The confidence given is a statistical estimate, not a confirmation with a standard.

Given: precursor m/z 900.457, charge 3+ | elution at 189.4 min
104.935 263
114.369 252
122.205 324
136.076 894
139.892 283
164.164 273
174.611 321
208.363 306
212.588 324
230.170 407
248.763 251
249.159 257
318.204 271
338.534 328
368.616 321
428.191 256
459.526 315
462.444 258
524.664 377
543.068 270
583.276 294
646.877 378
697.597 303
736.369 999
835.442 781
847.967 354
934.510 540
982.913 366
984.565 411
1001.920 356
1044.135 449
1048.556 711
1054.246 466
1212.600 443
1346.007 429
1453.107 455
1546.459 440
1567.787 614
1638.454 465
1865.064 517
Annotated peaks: y11 at 1212.60; b4 at 736.37; b5 at 835.44; b6 at 934.51; b7 at 1048.56; imm(Y) at 136.08; whole tag at 230.17
Match: (+229.16)-YIDDVVNYYIESTIADNHAVR, 85%
Share of listed intensity explained: 29% | Bonds covered: 5 of 20 | Species: Mytilus galloprovincialis

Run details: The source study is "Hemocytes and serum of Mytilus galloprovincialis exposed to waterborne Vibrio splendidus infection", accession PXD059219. Origin (species): Mytilus galloprovincialis. Sample conditions: run type: fraction series; material: hemocytes; tmt mix: 5 control and 5 Vibrio splendidus infected pools; fraction: high pH fraction 5. enzyme=trypsin. Acquisition instrument: LTQ Orbitrap Elite.